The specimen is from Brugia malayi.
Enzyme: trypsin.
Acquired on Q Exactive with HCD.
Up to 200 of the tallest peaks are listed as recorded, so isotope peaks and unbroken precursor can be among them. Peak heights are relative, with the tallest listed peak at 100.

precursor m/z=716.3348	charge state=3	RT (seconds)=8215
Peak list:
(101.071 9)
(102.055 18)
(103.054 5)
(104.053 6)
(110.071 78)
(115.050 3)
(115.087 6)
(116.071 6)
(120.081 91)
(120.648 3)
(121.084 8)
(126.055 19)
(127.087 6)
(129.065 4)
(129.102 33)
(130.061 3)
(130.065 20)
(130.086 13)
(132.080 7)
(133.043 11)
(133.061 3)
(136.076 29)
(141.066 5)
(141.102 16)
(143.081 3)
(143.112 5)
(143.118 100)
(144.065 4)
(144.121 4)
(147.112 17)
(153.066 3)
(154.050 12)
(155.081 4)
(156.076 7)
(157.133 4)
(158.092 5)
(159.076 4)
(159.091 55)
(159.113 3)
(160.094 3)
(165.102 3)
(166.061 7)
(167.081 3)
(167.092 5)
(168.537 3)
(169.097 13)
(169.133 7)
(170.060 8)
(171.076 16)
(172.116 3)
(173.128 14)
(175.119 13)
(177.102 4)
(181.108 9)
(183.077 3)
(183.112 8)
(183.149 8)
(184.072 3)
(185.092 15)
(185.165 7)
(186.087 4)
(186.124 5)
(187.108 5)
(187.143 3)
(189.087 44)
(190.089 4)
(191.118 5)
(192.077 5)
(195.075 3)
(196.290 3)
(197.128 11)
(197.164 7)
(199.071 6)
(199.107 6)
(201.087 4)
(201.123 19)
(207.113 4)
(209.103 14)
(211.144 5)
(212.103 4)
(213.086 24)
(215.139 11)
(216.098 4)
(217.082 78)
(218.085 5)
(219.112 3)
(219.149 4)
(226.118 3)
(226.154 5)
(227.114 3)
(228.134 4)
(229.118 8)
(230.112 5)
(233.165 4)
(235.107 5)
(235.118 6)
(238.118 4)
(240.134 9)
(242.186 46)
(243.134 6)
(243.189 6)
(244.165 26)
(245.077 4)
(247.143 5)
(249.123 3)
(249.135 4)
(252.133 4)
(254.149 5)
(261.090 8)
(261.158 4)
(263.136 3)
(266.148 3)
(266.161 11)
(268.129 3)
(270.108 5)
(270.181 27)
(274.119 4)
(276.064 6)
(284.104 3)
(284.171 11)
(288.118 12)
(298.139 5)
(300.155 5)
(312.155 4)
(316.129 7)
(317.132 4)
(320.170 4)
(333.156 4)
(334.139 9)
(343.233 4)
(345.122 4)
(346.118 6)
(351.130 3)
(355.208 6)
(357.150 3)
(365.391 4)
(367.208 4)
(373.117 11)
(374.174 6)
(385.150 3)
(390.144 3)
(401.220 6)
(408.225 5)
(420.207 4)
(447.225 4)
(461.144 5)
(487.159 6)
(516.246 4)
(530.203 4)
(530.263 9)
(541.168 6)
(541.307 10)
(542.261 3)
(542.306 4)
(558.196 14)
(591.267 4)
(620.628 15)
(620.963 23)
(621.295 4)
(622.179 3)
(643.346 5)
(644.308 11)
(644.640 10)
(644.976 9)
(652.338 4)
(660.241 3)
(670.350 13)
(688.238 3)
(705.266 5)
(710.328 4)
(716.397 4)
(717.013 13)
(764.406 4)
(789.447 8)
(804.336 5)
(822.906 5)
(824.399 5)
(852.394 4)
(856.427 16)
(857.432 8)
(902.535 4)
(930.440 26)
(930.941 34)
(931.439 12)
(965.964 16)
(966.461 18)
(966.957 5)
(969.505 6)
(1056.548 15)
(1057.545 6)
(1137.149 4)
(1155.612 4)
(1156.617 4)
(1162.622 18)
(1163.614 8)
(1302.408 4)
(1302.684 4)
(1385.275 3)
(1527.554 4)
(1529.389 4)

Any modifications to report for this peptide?
Yes - carbamidomethylation on C6.

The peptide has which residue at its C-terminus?
K, that is, lysine.

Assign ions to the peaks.
147.112 y1 +K
284.171 y2 +H
355.208 y3 +A
541.307 y5 +SV
670.350 y6 +E
856.427 y7 +W
969.505 y8 +L
1056.548 y9 +S
1155.612 y10 +V
1302.684 y11 +F
824.399 y14^2+ +C[Carbamidomethyl]NA
930.440 y16^2+ +PD
620.628 y16^3+
965.964 y17^2+ +A
644.308 y17^3+
217.082 b2 +SE
288.118 b3 +A
129.102 y1-H2O
130.086 y1-NH3
266.161 y2-H2O
652.338 y6-H2O
420.207 y7-NH3^2+
199.071 b2-H2O
270.108 b3-H2O
189.087 a2
710.328 parent-H2O^3+
298.139 int EAP
333.156 int NAF
346.118 int C[Carbamidomethyl]NA
373.117 int PDC[Carbamidomethyl]
461.144 int DC[Carbamidomethyl]NA
487.159 int PDC[Carbamidomethyl]N
516.246 int SLWE
558.196 int PDC[Carbamidomethyl]NA
705.266 int PDC[Carbamidomethyl]NAF
102.055 imm(E)
110.071 imm(H)
120.081 imm(F)
133.043 imm(C(cam))
159.091 imm(W)
121.084 imm(F) iso1
160.094 imm(W) iso1
190.089 a2 iso1
218.085 b2 iso1
542.306 y5 iso1
620.963 y16^3+ iso1
621.295 y16^3+ iso2
644.640 y17^3+ iso1
644.976 y17^3+ iso2
857.432 y7 iso1
930.941 y16^2+ iso1
931.439 y16^2+ iso2
966.461 y17^2+ iso1
966.957 y17^2+ iso2
1057.545 y9 iso1
1156.617 y10 iso1

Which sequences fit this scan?
SEAPDC[Carbamidomethyl]NAFVSLWESVAHK
Assignment confidence: 0.99